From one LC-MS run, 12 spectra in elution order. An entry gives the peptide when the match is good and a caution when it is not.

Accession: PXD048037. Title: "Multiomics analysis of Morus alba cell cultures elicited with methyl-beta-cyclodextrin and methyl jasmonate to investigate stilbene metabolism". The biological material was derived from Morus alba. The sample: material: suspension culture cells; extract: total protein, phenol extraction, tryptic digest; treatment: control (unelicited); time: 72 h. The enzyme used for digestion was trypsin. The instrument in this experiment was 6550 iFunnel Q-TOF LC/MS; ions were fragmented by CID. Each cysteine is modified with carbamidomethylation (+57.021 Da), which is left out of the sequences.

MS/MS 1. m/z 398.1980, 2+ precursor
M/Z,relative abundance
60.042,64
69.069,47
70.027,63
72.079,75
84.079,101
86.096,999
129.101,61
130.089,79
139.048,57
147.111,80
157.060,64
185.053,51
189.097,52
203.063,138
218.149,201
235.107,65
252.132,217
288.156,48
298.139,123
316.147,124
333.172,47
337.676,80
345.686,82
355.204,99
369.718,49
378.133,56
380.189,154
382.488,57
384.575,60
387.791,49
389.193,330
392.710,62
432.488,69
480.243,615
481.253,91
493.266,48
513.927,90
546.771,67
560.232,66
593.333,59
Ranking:
1) (fo)-SSIFDAK, 60%
2) SS(fo)IFDAK, 15%
3) S(fo)SIFDAK, 15%
Localization is not certain.
Measured neutral mass: 794.381 Da
Annotation under the best match: imm K-NH3 (84.079) | imm L/I (86.096) | y(1)-H2O (129.101) | y(1) (147.111) | b(2)-H2O (185.053) | b(2) (203.063) | y(2) (218.149) | a(3) (288.156) | b(3)-H2O (298.139) | b(3) (316.147) | y(3) (333.172) | prec-H2O++ (389.193) | y(4) (480.243) | b(5)-H2O (560.232) | y(5) (593.333)

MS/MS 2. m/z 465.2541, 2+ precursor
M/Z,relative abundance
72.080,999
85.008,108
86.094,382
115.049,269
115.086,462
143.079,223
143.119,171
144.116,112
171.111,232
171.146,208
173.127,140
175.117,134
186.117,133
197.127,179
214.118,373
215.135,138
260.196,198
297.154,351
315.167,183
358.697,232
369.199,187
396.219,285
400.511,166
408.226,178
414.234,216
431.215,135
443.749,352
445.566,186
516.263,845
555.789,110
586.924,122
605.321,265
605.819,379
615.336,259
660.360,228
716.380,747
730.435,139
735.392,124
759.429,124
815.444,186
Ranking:
1) (carb)-AVTVFGHR, 90%
Theoretical neutral mass: 928.4879 Da | Precursor error: +6.2 ppm | Backbone bonds with an ion: 6 of 7 | Measured neutral mass: 928.494 Da
Annotation: imm V (72.080) | b(1) (115.049) | y(1) (175.117) | b(2) (214.118) | b(3)-H2O (297.154) | b(3) (315.167) | y(6)++ (358.697) | y(3) (369.199) | b(4)-H2O (396.219) | y(7)++ (408.226) | b(4) (414.234) | y(4) (516.263) | y(5) (615.336) | y(6) (716.380) | y(7) (815.444)

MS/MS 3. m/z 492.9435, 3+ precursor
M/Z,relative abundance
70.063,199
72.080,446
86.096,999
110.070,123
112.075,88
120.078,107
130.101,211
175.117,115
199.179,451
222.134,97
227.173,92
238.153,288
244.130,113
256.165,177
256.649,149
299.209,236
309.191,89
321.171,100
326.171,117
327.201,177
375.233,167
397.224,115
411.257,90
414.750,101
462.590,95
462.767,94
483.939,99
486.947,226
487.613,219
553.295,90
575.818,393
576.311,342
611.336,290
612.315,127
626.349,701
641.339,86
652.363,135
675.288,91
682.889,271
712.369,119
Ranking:
1) (fo)-KVAPEVIAEHTVR, 65%
2) K(fo)VAPEVIAEHTVR, 15%
Localization is not certain.
Measured neutral mass: 1475.809 Da
Annotation under the best match: imm V (72.080) | imm L/I (86.096) | imm H (110.070) | y(1) (175.117) | b(2)-H2O (238.153) | b(2) (256.165) | y(4)++ (256.649) | a(3) (299.209) | b(3)-H2O (309.191) | y(5)++ (321.171) | internal-PEV (326.171) | b(3) (327.201) | y(3) (375.233) | y(8)++ (462.767) | b(5) (553.295) | y(10)++ (575.818) | y(11)++ (611.336) | y(5) (641.339) | b(6) (652.363) | y(6) (712.369)

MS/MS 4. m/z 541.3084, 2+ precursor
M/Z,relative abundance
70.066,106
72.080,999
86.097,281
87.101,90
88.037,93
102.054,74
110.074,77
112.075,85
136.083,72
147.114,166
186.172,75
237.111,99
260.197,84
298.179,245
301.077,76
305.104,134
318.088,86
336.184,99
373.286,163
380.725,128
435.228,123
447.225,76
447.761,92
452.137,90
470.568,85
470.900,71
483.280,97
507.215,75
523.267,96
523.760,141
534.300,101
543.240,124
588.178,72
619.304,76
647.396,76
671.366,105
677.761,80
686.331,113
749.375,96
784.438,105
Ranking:
1) (fo)-AVVIHVPYR, 85%
Theoretical neutral mass: 1080.6080 Da | Precursor error: -5.3 ppm | Backbone bonds with an ion: 4 of 8 | Measured neutral mass: 1080.602 Da
Annotation: imm P (70.066) | imm V (72.080) | imm L/I (86.097) | imm H (110.074) | b(3) (298.179) | y(5)++ (336.184) | y(3) (435.228) | y(8)-NH3++ (483.280) | y(4) (534.300) | b(6) (647.396) | y(5) (671.366) | y(6) (784.438)

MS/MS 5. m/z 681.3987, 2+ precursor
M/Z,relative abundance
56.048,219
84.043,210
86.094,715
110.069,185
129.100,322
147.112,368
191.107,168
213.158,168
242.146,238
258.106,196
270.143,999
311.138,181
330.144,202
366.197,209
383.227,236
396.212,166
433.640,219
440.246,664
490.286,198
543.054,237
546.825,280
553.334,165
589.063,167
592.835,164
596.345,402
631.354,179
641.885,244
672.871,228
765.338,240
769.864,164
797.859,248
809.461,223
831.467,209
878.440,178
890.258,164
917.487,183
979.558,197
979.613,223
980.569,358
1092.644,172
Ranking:
1) (fo)-GAILGLGGVGHVGVK, 35%
Measured neutral mass: 1360.783 Da
Annotation: imm L/I (86.094) | imm H (110.069) | y(1)-H2O (129.100) | y(1) (147.112) | a(3) (242.146) | b(3) (270.143) | b(4) (383.227) | b(5) (440.246) | y(11)++ (490.286) | y(12)++ (546.825) | b(6) (553.334) | y(6) (596.345) | prec-NH3++ (672.871) | y(9) (809.461) | y(11) (979.558) | y(12) (1092.644)

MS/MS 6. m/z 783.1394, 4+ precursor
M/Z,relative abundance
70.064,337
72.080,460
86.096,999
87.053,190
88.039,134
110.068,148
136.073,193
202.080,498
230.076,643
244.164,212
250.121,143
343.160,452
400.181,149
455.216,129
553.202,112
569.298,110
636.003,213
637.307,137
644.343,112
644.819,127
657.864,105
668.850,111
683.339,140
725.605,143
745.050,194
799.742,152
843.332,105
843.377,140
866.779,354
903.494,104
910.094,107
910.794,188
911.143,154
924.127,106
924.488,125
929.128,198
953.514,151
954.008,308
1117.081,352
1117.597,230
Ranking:
1) NDLGMSNYPMVPGHEVVGEVVEVGSEVRK as its M+2 isotope, 85%
Theoretical neutral mass: 3126.5114 Da | Backbone bonds with an ion: 7 of 28 | Measured neutral mass: 3128.528 Da (M+2 peak)
Annotation: imm P (70.064) | imm V (72.080) | imm L/I (86.096) | imm D (88.039) | imm Y (136.073) | a(2) (202.080) | b(2) (230.076) | b(3) (343.160) | b(4) (400.181) | y(18)+++ (636.003) | y(12)++ (644.343) | y(21)+++ (745.050) | y(8) (903.494) | y(26)+++ (929.128) | y(18)++ (953.514) | y(18)++ M+1 (954.008) | y(21)++ (1117.081)

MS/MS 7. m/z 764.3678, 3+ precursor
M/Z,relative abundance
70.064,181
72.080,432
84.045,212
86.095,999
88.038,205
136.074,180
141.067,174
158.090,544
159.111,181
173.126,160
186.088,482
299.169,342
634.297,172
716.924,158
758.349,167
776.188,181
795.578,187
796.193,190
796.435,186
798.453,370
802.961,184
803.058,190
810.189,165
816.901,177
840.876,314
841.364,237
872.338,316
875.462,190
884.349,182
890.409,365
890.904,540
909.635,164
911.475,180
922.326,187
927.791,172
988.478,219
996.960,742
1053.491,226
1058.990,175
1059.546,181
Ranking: unknown
Measured neutral mass: 2290.082 Da

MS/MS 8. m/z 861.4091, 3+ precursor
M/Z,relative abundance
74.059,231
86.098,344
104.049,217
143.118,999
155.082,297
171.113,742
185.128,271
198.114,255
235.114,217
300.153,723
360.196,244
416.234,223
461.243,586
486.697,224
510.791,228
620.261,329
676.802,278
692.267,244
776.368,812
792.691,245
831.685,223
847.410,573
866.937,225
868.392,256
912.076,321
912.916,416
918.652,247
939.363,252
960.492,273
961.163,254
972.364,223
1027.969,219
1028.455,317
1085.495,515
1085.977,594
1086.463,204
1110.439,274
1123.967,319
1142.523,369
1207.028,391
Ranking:
1) AVELDTESDGAEIQAALAEWTGQR with a sodium ion in place of a proton (+21.982 Da) (unlocalised), 40%
Measured neutral mass: 2581.205 Da
Annotation: imm T (74.059) | imm L/I (86.098) | a(2) (143.118) | b(2) (171.113) | internal-AL (185.128) | b(3) (300.153) | y(3) (360.196) | y(4) (461.243) | y(6) (776.368) | y(7) (847.410) | y(17)++ (912.916) | y(8) (960.492) | y(19)++ (1027.969) | y(20)++ (1085.495)

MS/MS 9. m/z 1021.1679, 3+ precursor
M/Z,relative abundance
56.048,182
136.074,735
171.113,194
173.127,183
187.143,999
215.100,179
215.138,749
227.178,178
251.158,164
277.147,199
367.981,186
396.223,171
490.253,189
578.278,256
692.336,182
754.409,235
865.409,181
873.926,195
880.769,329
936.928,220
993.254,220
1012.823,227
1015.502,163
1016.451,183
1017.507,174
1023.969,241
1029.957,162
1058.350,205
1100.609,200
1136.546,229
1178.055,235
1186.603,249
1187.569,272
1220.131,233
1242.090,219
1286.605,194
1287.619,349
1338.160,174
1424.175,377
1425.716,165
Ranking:
1) TLSSTAQTTIEIDSLYEGIDFYTTITR plus a sodium ion in place of a proton (+21.982 Da), site not determined, 25%
Measured neutral mass: 3060.482 Da
Annotation: imm Y (136.074) | internal-GI (171.113) | a(2) (187.143) | b(2) (215.138) | b(5) (490.253) | y(6) (754.409) | prec-NH3+++ (1015.502) | y(19)++ (1136.546) | y(20)-H2O++ (1178.055) | y(10) (1186.603) | y(21)-H2O++ (1242.090) | y(22)++ (1286.605) | y(25)++ (1424.175)

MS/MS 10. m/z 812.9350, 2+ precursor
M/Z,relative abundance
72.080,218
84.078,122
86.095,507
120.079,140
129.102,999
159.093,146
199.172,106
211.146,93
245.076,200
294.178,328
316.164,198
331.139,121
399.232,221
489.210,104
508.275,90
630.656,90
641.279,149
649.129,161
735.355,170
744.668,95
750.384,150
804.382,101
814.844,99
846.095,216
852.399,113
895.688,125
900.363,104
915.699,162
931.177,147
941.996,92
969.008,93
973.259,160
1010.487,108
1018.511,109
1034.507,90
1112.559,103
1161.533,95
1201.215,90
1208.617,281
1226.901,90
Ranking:
1) (fo)-LFKPFDELVVDFK, 35%
Measured neutral mass: 1623.855 Da
Annotation: imm V (72.080) | imm L/I (86.095) | imm F (120.079) | y(1)-H2O (129.102) | y(2) (294.178) | b(3)-H2O (399.232) | y(4) (508.275) | b(8) (1018.511) | y(10) (1208.617)

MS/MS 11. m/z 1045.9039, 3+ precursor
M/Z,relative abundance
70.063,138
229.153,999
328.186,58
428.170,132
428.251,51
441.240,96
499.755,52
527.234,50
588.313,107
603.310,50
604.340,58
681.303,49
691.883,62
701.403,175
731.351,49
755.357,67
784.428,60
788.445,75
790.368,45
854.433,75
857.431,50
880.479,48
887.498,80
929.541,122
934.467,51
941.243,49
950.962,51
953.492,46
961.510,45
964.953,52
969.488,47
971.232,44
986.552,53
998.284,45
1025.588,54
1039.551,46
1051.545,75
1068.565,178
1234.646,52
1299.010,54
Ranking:
1) IVNTLNEGQVPSQDVVEVVVSPPFVFLPL, 60%
Measured neutral mass: 3134.690 Da
Annotation: imm P (70.063) | y(2) (229.153) | internal-VVE (328.186) | b(4) (428.251) | internal-PPFVF (588.313) | internal-PPFVFL (701.403) | b(7) (784.428) | y(8) (929.541) | b(9) (969.488) | b(10)-NH3 (1051.545) | b(10) (1068.565) | b(12)-H2O (1234.646)

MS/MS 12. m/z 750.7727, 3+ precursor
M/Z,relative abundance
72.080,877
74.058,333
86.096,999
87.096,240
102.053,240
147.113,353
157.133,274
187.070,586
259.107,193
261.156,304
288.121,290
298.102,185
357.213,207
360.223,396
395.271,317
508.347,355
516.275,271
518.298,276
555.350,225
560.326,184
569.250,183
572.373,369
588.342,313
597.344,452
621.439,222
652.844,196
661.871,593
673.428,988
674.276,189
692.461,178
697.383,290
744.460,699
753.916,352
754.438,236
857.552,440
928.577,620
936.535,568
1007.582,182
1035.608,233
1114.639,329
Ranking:
1) APLLIIGED(me)VTGEALATLVVNK, 50%
2) APLLIIGE(me)DVTGEALATLVVNK, 35%
Localization is not certain.
Measured neutral mass: 2249.296 Da
Annotation under the best match: imm V (72.080) | imm L/I (86.096) | imm E (102.053) | y(1) (147.113) | internal-GE (187.070) | y(2) (261.156) | internal-TGE (288.121) | internal-ALAT (357.213) | y(3) (360.223) | b(4) (395.271) | b(5) (508.347) | y(5)-NH3 (555.350) | y(5) (572.373) | b(6) (621.439) | y(6) (673.428) | y(7) (744.460) | y(8) (857.552) | y(9) (928.577) | b(9) (936.535) | b(10) (1035.608) | y(11) (1114.639)